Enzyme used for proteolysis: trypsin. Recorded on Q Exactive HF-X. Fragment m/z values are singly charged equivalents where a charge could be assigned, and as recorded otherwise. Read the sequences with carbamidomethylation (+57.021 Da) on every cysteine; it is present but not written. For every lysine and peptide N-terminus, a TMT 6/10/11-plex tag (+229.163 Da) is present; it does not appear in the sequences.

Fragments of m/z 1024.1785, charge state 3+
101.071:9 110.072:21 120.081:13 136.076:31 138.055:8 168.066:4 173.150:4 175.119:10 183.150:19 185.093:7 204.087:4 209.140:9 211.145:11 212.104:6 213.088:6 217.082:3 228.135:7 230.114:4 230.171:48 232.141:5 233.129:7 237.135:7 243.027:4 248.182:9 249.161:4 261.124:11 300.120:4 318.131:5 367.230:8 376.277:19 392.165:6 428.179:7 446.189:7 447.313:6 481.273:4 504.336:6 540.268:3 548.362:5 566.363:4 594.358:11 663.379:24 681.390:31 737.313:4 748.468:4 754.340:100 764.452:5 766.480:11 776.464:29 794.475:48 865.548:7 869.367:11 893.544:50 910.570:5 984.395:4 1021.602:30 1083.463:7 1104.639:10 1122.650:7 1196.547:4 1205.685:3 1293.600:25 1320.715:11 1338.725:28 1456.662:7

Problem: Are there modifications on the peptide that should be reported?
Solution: No reportable modification.

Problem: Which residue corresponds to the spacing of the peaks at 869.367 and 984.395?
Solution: gap=115.028; residue=aspartate (D); residue mass=115.027

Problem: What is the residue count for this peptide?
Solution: The peptide is 25 residues long.

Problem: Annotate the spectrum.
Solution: [(175.12, "y(1)"), (232.14, "y(2)"), (754.34, "y(6)"), (869.37, "y(7)"), (984.40, "y(8)"), (1083.46, "y(9)"), (1196.55, "y(10)"), (1293.60, "y(11)"), (1456.66, "y(12)"), (367.23, "b(1)"), (481.27, "b(3)"), (594.36, "b(4)"), (681.39, "b(5)"), (794.48, "b(6)"), (893.54, "b(7)"), (1021.60, "b(8)"), (1122.65, "b(9)"), (1338.73, "b(11)"), (737.31, "y(6)-NH3"), (663.38, "b(5)-H2O"), (776.46, "b(6)-H2O"), (1104.64, "b(9)-H2O"), (1205.69, "b(10)-H2O"), (1320.72, "b(11)-H2O"), (566.36, "a(4)"), (766.48, "a(6)"), (865.55, "a(7)"), (183.15, "internal-PI-CO"), (185.09, "internal-DP-CO"), (211.15, "internal-PI"), (212.10, "internal-QT-H2O"), (213.09, "internal-DP"), (217.08, "internal-TD"), (228.14, "internal-VQ"), (230.11, "internal-QT"), (233.13, "internal-YP-CO"), (261.12, "internal-YP"), (300.12, "internal-TTD-H2O"), (318.13, "internal-TTD"), (392.17, "internal-PYM"), (446.19, "internal-QTTD"), (540.27, "internal-PIVDD"), (101.07, "Q immonium"), (110.07, "H immonium"), (136.08, "Y immonium"), (230.17, "tag ion")]

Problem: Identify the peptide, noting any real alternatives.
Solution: HGGLSLVQTTDYIYPIVDDPYMMGR - 99%

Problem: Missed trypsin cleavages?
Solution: None present.